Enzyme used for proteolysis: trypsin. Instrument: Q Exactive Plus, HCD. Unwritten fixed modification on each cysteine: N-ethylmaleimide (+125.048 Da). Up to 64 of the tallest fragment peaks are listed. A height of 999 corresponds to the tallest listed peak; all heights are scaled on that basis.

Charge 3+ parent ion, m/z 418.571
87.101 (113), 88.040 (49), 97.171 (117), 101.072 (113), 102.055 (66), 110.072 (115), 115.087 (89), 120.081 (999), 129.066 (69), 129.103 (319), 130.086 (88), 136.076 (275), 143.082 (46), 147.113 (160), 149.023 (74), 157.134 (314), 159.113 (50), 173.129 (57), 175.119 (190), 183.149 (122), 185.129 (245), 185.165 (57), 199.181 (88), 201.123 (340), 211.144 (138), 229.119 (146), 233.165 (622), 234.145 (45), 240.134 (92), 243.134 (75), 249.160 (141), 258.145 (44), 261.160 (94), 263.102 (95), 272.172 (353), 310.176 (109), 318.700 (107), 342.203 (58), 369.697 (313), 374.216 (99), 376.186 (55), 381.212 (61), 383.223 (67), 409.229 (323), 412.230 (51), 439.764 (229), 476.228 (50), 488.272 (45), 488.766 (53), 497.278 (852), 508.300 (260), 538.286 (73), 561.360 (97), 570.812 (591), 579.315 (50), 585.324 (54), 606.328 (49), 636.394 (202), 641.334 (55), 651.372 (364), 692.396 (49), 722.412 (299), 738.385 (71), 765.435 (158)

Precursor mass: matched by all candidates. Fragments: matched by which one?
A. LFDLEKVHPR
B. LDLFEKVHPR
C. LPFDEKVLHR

LFDLEKVHPR, option A.

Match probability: 99%
Labelled peaks:
- 88.040: D immonium
- 102.055: E immonium
- 110.072: H immonium
- 120.081: F immonium
- 175.119: y(1)
- 201.123: int DL-CO
- 229.119: int DL
- 233.165: a(2)
- 240.134: int EK-H2O
- 243.134: int LE
- 258.145: int EK
- 261.160: b(2)
- 263.102: int FD
- 272.172: y(2)
- 318.700: y(5)++
- 374.216: y(6)-H2O++
- 376.186: b(3)
- 383.223: y(6)++
- 409.229: y(3)
- 439.764: y(7)++
- 488.272: y(8)-H2O++
- 488.766: y(8)-NH3++
- 497.278: y(8)++
- 508.300: y(4)
- 570.812: y(9)++
- 636.394: y(5)
- 765.435: y(6)